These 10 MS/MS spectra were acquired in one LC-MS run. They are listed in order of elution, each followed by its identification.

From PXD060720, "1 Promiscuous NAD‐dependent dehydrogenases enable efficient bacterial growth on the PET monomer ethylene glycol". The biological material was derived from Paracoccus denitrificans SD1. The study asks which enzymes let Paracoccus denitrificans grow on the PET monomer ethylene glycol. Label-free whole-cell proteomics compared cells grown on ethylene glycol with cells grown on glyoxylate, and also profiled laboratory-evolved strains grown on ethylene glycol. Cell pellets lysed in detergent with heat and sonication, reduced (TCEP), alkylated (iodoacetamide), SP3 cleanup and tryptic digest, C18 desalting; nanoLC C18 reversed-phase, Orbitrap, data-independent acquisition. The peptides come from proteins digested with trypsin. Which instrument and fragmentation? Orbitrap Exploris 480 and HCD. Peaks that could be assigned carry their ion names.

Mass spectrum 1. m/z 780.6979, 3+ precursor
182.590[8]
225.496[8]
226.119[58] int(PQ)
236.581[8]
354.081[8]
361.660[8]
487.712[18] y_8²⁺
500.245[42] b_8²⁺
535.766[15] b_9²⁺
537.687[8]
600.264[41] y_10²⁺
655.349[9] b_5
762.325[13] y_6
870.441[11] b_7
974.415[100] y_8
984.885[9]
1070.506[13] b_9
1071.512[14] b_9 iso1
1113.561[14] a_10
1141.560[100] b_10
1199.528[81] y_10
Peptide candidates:
* RLQEQSQEAAPQPDQSDEQR 90%

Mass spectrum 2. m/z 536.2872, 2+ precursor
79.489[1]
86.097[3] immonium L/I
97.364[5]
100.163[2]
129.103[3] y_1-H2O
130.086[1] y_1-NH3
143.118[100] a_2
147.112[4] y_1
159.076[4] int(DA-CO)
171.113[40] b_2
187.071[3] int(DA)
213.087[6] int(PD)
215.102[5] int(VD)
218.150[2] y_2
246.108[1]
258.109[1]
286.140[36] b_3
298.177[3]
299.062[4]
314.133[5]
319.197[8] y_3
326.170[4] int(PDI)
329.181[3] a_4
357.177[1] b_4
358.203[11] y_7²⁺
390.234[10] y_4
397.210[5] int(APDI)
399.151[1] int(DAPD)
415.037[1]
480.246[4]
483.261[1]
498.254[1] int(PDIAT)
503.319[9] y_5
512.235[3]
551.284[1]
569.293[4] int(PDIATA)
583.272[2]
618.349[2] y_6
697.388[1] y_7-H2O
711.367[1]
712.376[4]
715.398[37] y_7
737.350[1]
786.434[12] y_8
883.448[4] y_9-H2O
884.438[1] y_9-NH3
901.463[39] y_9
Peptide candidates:
* AVDAPDIATAK 99%

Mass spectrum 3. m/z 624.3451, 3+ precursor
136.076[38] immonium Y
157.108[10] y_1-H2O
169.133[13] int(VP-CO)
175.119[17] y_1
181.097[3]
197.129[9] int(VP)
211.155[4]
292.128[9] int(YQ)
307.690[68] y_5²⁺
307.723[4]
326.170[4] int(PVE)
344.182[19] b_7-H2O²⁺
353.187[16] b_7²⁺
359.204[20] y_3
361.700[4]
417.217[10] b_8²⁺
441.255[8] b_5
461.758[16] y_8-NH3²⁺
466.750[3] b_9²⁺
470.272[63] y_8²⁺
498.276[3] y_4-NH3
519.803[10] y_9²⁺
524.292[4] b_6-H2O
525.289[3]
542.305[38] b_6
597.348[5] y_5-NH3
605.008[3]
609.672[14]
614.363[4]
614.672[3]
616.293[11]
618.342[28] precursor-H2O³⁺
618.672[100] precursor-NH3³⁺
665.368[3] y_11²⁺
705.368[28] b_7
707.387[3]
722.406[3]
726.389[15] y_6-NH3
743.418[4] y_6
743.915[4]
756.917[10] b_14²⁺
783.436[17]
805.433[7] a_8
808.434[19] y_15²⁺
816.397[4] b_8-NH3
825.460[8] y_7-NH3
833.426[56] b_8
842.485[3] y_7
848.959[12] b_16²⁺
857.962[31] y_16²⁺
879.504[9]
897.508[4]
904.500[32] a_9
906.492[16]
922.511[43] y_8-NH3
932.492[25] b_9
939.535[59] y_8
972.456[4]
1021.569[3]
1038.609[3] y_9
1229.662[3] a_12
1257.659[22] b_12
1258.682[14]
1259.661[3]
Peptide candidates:
* RVGGATYQVPVEVRPSR 99%

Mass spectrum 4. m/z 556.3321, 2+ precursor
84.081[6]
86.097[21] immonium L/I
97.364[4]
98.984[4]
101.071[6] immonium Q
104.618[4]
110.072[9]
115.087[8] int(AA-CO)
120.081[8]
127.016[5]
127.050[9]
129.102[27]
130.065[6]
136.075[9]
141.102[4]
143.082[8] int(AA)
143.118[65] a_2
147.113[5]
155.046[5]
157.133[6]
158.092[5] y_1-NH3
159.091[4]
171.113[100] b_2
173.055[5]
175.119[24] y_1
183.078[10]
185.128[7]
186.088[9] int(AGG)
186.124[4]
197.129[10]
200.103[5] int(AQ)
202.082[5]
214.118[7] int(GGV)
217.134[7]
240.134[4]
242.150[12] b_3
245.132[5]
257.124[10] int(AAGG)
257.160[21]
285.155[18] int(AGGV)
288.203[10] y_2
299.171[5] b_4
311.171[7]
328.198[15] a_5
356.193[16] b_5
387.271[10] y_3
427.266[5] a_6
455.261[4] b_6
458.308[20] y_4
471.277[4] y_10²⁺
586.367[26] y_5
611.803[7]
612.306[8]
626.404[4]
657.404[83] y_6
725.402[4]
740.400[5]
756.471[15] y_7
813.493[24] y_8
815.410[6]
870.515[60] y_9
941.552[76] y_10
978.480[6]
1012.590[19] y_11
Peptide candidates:
* VAAGGVAQAVLR 99%

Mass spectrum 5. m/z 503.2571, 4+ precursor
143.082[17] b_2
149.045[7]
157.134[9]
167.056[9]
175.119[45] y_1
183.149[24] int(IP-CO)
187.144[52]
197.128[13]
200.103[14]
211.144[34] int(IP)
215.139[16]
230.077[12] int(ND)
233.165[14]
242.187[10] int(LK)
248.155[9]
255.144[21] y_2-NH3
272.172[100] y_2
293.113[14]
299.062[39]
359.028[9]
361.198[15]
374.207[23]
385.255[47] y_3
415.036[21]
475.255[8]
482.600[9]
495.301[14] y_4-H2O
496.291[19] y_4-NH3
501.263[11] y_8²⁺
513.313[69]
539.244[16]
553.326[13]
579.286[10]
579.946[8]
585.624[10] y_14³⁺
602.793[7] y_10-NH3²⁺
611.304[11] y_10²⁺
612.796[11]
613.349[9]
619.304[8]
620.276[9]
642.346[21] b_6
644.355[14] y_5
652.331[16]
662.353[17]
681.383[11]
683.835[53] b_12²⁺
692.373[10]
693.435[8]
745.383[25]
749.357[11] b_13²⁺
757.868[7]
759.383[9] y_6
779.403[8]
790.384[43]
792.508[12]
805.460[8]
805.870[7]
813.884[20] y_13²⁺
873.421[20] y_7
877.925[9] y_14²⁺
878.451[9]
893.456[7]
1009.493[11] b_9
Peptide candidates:
* AALKEEFGYKNDMQIPR 99%

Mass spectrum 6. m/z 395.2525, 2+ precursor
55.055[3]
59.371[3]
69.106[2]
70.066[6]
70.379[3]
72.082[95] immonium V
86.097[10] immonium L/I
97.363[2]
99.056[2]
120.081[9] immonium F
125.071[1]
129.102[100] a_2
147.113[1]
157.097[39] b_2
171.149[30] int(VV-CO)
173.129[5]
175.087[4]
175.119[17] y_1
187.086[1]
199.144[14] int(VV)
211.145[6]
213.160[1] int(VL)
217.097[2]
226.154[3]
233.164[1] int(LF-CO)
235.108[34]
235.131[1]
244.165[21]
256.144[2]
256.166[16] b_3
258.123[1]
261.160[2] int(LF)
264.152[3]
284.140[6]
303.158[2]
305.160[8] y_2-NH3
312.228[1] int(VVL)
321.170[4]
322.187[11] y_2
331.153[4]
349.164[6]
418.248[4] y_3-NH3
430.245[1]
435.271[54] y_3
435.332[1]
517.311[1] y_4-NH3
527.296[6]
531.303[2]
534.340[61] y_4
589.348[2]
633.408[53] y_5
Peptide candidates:
* GVVVLFR 99%

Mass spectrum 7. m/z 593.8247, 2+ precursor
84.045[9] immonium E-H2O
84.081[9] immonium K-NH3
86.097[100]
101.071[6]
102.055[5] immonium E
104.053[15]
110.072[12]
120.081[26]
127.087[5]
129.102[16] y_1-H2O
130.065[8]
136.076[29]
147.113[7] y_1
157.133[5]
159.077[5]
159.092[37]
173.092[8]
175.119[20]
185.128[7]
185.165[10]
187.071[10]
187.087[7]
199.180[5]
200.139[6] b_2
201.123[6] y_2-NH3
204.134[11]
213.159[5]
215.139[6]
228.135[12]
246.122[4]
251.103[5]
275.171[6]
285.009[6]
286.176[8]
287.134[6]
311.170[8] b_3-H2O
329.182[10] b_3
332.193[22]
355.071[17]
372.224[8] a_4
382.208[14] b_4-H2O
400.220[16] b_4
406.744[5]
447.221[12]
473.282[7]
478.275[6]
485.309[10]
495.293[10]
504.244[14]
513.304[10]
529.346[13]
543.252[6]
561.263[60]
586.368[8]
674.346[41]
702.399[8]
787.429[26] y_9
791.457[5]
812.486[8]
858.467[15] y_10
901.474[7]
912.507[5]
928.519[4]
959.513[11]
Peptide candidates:
* KAEAGAAAEAVAK 90%

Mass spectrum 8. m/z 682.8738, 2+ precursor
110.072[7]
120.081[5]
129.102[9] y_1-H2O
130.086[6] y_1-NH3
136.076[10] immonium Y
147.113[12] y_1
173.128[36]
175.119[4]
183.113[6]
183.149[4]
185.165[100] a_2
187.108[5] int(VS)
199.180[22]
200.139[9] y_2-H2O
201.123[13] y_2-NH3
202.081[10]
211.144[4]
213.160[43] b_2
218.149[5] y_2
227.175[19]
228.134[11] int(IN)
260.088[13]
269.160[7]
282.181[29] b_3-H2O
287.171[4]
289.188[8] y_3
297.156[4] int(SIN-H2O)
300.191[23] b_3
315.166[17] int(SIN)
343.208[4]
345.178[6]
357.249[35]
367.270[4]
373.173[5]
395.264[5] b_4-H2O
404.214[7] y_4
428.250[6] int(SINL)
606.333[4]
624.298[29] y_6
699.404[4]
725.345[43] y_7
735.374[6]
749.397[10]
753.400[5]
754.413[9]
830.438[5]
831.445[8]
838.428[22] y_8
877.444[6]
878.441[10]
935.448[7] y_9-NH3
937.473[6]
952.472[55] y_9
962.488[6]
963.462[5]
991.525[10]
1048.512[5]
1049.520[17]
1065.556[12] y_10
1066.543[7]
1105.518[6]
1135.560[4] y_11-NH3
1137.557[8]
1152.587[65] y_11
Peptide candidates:
* LVSINLTGYDAAK 99%
Likely also present: SDGLLEYEIPAR/2 at m/z 681.85, with y_1 175.119, b_3 260.088, y_3 343.208, b_4 373.173, y_7 877.444

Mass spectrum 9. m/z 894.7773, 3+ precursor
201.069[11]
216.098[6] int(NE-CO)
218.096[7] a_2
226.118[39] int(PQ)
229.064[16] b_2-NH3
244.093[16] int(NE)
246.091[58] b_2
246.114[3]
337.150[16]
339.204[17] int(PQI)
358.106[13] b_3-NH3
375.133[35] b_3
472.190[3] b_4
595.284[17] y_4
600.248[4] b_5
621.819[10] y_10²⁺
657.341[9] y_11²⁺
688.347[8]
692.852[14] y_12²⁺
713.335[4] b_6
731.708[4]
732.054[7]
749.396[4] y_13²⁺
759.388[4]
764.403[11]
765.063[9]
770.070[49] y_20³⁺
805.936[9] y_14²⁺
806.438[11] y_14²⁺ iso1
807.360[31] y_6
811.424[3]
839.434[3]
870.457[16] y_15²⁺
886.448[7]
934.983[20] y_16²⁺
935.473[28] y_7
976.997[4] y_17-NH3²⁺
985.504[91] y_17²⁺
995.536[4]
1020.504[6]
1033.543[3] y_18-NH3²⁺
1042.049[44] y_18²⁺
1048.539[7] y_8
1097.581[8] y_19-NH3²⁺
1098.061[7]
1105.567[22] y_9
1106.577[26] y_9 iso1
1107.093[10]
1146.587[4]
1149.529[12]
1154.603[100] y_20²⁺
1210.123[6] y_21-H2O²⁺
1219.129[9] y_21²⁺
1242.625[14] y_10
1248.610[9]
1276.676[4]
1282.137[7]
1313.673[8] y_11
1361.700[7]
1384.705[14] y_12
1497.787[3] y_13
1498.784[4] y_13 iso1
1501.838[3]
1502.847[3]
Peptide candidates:
* MNEPQITEELIAAHGLKPDEYQR 99%

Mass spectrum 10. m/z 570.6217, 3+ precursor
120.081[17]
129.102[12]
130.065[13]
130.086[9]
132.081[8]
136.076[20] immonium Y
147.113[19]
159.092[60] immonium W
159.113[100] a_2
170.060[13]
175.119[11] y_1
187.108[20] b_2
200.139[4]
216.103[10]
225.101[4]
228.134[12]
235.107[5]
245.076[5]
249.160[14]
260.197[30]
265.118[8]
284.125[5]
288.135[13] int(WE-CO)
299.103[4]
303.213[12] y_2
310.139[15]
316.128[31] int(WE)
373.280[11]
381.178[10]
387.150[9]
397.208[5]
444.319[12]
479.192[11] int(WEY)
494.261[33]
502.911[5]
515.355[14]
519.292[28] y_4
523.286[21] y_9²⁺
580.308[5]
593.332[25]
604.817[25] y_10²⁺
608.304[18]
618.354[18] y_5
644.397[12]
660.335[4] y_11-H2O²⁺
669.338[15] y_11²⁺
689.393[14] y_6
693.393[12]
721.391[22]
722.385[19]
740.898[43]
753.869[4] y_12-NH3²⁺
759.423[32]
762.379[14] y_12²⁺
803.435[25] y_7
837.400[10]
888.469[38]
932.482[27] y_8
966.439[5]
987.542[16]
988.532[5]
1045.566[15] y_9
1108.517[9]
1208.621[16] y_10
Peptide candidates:
* SVWEYLENAVSEKR 99%
Likely also present: GGLPPDALVEDEAAILK/3 at m/z 569.98, with y_1 147.113, b_3 228.134, y_2 260.197, y_3 373.280, y_4 444.319, y_5 515.355, b_7 608.304, y_6 644.397, b_8 721.391, y_7 759.423, y_8 888.469, y_9 987.542